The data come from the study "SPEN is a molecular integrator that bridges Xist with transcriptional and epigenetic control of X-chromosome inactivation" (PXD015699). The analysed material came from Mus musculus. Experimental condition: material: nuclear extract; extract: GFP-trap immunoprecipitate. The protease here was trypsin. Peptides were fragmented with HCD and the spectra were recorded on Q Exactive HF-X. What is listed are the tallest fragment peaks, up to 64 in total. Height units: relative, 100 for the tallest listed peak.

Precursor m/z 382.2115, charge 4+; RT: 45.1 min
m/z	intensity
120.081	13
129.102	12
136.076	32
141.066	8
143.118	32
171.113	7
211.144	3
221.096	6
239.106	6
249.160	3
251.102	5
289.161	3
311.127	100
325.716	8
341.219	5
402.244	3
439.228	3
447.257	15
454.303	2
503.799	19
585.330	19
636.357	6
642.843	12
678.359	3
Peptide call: AVADYLTRPHLGGR, very high, 99%
Modified residues: none | Chemical formula: C67H108N22O19 | Precursor mass error: +0.5 ppm | Share of listed intensity explained: 47% | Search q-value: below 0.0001 | Protein match: Transcription factor AP-2 gamma (Tfap2c, Q61312) | Protein's organism: Mus musculus | Measured neutral mass: 1524.817 Da | Order not shown by the fragments: A1-V2, T7-R8, P9-H10, G12-R14
Matched peaks: 136.08 (imm Y); 143.12 (a2); 171.11 (b2); 289.16 (y3); 402.24 (y4); 447.26 (y8++); 503.80 (y9++); 585.33 (y10++); 636.36 (y6); 642.84 (y11++); 678.36 (y12++)